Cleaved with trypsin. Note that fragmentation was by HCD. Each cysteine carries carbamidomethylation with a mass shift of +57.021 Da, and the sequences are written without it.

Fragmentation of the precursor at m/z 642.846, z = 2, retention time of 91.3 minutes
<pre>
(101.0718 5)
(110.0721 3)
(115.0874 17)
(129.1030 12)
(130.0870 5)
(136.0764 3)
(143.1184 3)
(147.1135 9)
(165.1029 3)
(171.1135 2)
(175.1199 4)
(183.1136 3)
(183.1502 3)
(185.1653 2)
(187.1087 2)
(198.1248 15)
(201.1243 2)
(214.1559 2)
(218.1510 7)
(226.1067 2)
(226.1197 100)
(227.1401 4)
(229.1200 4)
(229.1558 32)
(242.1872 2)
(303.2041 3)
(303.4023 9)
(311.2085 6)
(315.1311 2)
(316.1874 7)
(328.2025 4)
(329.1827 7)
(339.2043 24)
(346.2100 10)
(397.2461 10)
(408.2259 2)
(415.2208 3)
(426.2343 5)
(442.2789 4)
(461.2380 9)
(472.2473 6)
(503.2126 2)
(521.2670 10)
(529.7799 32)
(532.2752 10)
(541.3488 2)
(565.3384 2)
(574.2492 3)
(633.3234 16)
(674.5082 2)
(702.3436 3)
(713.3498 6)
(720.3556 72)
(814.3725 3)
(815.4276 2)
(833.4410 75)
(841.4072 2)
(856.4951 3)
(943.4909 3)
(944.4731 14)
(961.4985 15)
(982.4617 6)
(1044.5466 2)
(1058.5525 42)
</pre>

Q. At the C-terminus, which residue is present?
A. K, that is, lysine.

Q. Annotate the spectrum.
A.
- y1 +K, 147.1135
- y2 +A, 218.1510
- y3 +Q, 346.2100
- y4 +D, 461.2380
- y5 +A, 532.2752
- y6 +T, 633.3234
- y7 +S, 720.3556
- y8 +I, 833.4410
- y9 +Q, 961.4985
- y10 +P, 1058.5525
- y10^2, 529.7799
- b2 +[Acetyl]-AL, 227.1401
- b5 +PQI, 565.3384
- y1-H2O, 129.1030
- y1-NH3, 130.0870
- y2-NH3, 201.1243
- y3-H2O, 328.2025
- y3-NH3, 329.1827
- y7-H2O, 702.3436
- y8-H2O, 815.4276
- y9-H2O, 943.4909
- y9-NH3, 944.4731
- y9-H2O^2, 472.2473
- y10-NH3^2, 521.2670
- int. PQ-CO, 198.1248
- int. PQ, 226.1197
- int. ADQ, 315.1311
- int. LPQ, 339.2043
- int. PQIS, 426.2343
- imm(Q), 101.0718

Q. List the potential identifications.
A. [Acetyl]-ALPQISTADQAK
Estimated probability: 99%

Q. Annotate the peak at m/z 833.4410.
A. The ion at m/z 833.4410 is y8, corresponding to the last 8 residues (ISTADQAK), charge 1+.

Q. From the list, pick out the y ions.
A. y1, y2, y3, y4, y5, y6, y7, y8, y9 and y10.

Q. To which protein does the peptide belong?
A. Mitochondrial import inner membrane translocase subunit Tim10 (Tim10, Q9W2D6), residues 2 to 13.